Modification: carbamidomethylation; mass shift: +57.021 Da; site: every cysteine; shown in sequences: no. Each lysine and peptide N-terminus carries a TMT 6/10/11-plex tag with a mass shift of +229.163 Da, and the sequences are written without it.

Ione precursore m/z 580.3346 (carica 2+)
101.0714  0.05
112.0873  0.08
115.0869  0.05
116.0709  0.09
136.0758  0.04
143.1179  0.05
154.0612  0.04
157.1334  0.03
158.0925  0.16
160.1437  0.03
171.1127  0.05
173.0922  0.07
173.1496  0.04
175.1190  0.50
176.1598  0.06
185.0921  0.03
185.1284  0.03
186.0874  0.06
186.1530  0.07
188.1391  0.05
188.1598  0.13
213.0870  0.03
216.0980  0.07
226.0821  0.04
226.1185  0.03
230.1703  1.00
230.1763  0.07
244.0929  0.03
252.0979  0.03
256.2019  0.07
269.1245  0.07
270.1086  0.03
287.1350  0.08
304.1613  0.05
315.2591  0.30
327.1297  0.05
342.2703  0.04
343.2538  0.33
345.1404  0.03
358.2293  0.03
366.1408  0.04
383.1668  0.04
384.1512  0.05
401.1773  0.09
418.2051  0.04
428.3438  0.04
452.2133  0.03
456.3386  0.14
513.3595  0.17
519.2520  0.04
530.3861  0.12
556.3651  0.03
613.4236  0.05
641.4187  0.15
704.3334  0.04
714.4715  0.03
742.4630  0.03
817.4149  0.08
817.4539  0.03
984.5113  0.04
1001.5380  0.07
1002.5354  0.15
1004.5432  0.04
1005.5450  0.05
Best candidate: LLGQTNER (0.99)
Elemental formula: C46[13C]4H87N14[15N]O16 | Calculated monoisotopic mass: 1158.6560 Da | Mass error: -1.1 ppm | Taxon: Drosophila melanogaster | Measured neutral mass: 1158.655 Da | Residues whose order the peaks leave open: none
Fragment ions: y1 +R (175.1190), y2 +E (304.1613), y3 +N (418.2051), y4 +T (519.2520), y6 +GQ (704.3334), y7 +L (817.4149), b1 +L (343.2538), b2 +L (456.3386), b3 +G (513.3595), b4 +Q (641.4187), b5 +T (742.4630), y1-NH3 (158.0925), y2-NH3 (287.1350), y3-NH3 (401.1773), a1 (315.2591), a2 (428.3438), a4 (613.4236), a5 (714.4715), int TNE-H2O (327.1297), int TNE (345.1404), Imm-Q (101.0714), Imm-R-NH3 (112.0873), whole tag (230.1703)

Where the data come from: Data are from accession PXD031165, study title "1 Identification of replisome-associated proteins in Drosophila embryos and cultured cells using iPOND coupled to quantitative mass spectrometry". Sample species: Drosophila melanogaster. The sample: material: whole embryos; time: 3-5 h after egg laying (post-MZT); extract: iPOND streptavidin pull-down of EdU-labelled nascent chromatin; multiplexed conditions: EdU pulse and thymidine chase replicates. Peptides were generated by digestion with trypsin. For these spectra the fragmentation method was HCD.